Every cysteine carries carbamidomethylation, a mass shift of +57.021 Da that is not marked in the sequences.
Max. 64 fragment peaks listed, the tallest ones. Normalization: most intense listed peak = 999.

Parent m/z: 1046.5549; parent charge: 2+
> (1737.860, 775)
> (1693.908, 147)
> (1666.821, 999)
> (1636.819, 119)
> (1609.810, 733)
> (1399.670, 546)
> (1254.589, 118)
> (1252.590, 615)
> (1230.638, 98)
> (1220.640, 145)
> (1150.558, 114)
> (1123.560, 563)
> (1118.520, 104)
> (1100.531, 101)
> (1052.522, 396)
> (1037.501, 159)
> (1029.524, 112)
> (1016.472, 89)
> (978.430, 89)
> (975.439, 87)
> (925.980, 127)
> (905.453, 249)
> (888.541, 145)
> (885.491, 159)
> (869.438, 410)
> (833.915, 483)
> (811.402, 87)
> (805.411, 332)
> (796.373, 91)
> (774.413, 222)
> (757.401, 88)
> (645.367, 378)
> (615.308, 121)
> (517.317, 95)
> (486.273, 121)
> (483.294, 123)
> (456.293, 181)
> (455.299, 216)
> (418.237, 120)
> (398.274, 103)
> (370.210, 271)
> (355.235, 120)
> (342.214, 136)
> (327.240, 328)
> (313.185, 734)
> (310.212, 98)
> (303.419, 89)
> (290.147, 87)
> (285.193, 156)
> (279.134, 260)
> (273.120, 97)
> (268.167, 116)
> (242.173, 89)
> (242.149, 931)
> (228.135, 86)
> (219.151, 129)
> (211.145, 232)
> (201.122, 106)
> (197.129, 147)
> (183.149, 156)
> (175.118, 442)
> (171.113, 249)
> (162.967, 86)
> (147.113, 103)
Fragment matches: y1 +R (175.118) | y2 +D (290.147) | y3 +K (418.237) | y4 +V (517.317) | y6 +GA (645.367) | y7 +E (774.413) | y8 +M (905.453) | y9 +F (1052.522) | y10 +A (1123.560) | y11 +E (1252.590) | y12 +F (1399.670) | y14 +PL (1609.810) | y14++ (805.411) | y15 +G (1666.821) | y15++ (833.915) | y16 +A (1737.860) | y16++ (869.438) | y17++ +I (925.980) | b2 +IG (171.113) | b3 +A (242.149) | b4 +I (355.235) | b6 +AG (483.294) | y2-NH3 (273.120) | a4 (327.240) | a6 (455.299) | internal-PL-CO (183.149) | internal-PL (211.145) | internal-GAV (228.135) | internal-GPL (268.167) | internal-GAIA (313.185)
Ranked matches:
#1 IGAIAGPLFEAFMEGAVKDR (90%)
Chemical formula: C95H150N24O27S
Calculated mass: 2091.0823 Da
Error: +6.2 ppm
Bonds covered: 16 of 19
Protein: acetate--CoA ligase (BATR1942_12650, A0ABM5M020)
Species: Bacillus atrophaeus
Precursor neutral mass: 2091.095 Da
Residues the ladder does not order: I1-G2, P7-L8, G15-A16

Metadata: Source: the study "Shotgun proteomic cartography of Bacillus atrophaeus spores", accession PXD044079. The sample was prepared from Bacillus atrophaeus ATCC 9372. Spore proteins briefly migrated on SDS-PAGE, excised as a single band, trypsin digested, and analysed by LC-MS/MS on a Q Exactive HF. The sample: strain: ATCC 9372; material: spores; extract: SDS-PAGE single band, trypsin digest. The peptides result from digestion with trypsin. Spectra from Q Exactive HF.